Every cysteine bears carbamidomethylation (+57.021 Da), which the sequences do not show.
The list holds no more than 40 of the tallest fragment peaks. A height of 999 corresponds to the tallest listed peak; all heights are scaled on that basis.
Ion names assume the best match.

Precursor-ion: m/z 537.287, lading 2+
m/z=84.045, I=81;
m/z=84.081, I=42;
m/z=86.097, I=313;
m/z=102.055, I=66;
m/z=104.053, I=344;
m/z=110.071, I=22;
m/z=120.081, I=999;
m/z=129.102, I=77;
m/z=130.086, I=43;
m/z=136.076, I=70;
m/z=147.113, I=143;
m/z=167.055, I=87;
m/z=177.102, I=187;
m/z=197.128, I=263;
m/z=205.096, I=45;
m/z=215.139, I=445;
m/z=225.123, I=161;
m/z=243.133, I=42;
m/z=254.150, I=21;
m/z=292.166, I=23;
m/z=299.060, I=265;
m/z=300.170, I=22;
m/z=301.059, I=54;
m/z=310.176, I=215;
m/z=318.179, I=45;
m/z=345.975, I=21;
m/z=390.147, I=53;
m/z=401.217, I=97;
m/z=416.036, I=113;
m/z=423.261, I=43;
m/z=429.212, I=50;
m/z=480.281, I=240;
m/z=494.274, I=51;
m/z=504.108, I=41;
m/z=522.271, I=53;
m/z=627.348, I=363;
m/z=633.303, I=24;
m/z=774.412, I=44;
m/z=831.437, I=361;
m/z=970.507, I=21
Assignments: y1 (147.113), y2 (310.176), y3 (423.261), y4 (480.281), y5 (627.348), y6 (774.412), y7 (831.437), b2 (243.133), y1-H2O (129.102), y1-NH3 (130.086), y2-H2O (292.166), b2-H2O (225.123), b4-H2O (429.212), b6-H2O (633.303), a1 (102.055), a2 (215.139), GF-CO internal (177.102), GF internal (205.096), LGF internal (318.179), imm(E-H2O) (84.045), imm(K-NH3) (84.081), imm(L/I) (86.097), imm(F) (120.081), imm(Y) (136.076)
Peptide matches:
  ELGFFGLYK	99%
Molecular formula: C54H76N10O13
Intensity explained: 73%
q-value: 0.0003
Measured neutral mass: 1072.559 Da

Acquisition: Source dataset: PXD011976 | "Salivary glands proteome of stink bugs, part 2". This sample is of Nezara viridula origin. Recorded for this sample: material: salivary glands; sex and stage: mature female; extract: soluble protein extract, trypsin digest. Enzymatic digestion was performed using trypsin. Source instrument: Q Exactive Plus.